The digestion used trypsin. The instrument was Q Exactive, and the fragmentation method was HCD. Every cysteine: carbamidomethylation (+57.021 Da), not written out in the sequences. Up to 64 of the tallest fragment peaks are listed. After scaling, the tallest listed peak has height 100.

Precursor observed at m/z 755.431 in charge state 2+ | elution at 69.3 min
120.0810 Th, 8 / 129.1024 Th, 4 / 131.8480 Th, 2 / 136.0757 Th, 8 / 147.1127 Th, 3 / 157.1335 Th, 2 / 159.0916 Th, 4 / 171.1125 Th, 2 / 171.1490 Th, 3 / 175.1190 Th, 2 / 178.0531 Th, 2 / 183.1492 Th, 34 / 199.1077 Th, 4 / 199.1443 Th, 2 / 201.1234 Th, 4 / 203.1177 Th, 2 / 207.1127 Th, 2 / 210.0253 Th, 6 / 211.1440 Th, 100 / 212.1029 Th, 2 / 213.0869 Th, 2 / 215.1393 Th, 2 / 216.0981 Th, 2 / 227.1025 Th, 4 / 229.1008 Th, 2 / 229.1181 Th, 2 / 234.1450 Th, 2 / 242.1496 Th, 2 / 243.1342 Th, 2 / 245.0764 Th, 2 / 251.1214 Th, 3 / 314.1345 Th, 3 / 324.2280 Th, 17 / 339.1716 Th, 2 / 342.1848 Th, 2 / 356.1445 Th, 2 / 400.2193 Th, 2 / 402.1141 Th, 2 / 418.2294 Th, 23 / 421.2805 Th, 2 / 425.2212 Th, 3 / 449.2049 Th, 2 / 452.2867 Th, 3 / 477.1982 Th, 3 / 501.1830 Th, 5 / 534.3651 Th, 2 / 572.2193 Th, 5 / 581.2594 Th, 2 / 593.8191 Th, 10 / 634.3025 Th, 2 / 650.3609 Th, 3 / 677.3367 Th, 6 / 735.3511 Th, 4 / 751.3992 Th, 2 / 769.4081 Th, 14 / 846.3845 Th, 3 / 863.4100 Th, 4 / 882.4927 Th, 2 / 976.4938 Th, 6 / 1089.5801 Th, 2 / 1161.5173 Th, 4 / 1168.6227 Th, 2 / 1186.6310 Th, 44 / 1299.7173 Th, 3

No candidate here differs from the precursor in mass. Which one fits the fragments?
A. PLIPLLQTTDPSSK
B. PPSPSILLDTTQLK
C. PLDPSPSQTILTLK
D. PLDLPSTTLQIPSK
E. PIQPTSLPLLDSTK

PLIPLLQTTDPSSK, candidate A.

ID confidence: 0.99
Annotated peaks: 129.1024 y1-H2O, 147.1127 y1, 183.1492 a2, 211.1440 b2, 213.0869 int. DP, 234.1450 y2, 242.1496 int. LQ, 314.1345 int. TDP, 324.2280 b3, 400.2193 y4-H2O, 418.2294 y4, 421.2805 b4, 452.2867 int. PLLQ, 534.3651 b5, 593.8191 y11^2+, 634.3025 y6, 650.3609 y12^2+, 735.3511 y7, 846.3845 y8-NH3, 863.4100 y8, 976.4938 y9, 1089.5801 y10, 1168.6227 y11-H2O, 1186.6310 y11, 1299.7173 y12